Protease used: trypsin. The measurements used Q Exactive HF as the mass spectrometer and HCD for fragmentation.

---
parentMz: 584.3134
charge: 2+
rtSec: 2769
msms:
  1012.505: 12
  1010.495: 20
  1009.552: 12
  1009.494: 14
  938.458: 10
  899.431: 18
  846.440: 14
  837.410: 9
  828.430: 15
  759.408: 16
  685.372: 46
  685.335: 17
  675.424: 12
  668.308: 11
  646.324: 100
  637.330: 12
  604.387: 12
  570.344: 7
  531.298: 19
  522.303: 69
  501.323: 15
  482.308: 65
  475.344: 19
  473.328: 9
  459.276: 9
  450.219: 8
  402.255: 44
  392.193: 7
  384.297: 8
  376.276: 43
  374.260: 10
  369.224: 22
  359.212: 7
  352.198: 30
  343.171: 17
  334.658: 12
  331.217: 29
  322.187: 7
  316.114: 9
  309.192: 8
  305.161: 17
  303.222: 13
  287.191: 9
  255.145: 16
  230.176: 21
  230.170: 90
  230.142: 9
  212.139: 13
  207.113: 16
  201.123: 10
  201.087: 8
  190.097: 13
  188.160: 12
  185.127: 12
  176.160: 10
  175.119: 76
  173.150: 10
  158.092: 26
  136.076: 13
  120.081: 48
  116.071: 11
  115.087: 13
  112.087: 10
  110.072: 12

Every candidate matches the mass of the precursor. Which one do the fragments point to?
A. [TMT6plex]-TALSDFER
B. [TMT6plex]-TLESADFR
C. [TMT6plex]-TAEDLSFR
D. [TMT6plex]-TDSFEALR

C, sequence [TMT6plex]-TAEDLSFR. Number of matched b and y ions: 4 for A, 5 for B, 11 for C and 3 for D.

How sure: almost certain, 99%
Peak identities: y1+ 175.119; y2+ 322.187; y4+ 522.303; y5+ 637.330; y7+ 837.410; b1+ 331.217; b2+ 402.255; b3+ 531.298; b4+ 646.324; b5+ 759.408; b6+ 846.440; y1-NH3+ 158.092; y2-NH3+ 305.161; y3-NH3+ 392.193; b6-H2O+ 828.430; a1+ 303.222; a2+ 374.260; int. AE 201.087; int. LS 201.123; int. AED 316.114; R-NH3 immonium 112.087; F immonium 120.081; tag ion 230.170